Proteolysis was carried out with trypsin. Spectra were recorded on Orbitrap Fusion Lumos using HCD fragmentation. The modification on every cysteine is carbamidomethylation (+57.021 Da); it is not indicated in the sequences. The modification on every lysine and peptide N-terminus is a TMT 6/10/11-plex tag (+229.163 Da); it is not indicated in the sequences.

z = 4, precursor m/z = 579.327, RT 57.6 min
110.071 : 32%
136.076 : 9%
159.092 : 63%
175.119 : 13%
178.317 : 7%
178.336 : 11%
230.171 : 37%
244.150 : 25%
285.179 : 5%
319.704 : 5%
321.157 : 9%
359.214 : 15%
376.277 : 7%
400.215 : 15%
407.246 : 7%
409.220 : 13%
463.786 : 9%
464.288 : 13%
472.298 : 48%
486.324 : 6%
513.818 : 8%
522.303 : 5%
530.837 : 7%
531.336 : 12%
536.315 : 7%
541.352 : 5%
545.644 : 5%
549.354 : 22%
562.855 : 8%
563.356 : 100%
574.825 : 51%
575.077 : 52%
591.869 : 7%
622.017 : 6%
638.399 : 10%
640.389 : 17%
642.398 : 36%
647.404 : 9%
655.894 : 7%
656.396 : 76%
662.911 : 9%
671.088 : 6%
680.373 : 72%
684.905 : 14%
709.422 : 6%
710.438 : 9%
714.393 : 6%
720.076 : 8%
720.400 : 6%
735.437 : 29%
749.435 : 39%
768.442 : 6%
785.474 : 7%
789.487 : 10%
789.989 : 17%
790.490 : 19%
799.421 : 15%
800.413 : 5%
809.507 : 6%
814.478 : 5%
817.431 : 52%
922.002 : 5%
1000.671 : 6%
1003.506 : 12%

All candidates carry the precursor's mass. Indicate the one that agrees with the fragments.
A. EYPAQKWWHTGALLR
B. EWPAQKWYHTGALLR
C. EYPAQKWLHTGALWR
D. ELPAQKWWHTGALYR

Answer: D (ELPAQKWWHTGALYR). Count the b and y ions that match: 3 for A, 3 for B, 2 for C and 16 for D.

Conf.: 0.99
Assignments:
y1: 175.119
y4: 522.303
y6: 680.373
y7: 817.431
y7 2+: 409.220
y8: 1003.506
y13 2+: 922.002
b1: 359.214
b2: 472.298
b4: 640.389
b5: 768.442
b6 2+: 563.356
b7 2+: 656.396
b8 2+: 749.435
b9 3+: 545.644
b12 3+: 622.017
y2-NH3: 321.157
y7-H2O: 799.421
y7-NH3: 800.413
y7-H2O 2+: 400.215
a3: 541.352
parent-H2O 4+: 574.825
parent-NH3 4+: 575.077
internal QK: 486.324
Imm-H: 110.071
Imm-Y: 136.076
Imm-W: 159.092
whole tag: 230.171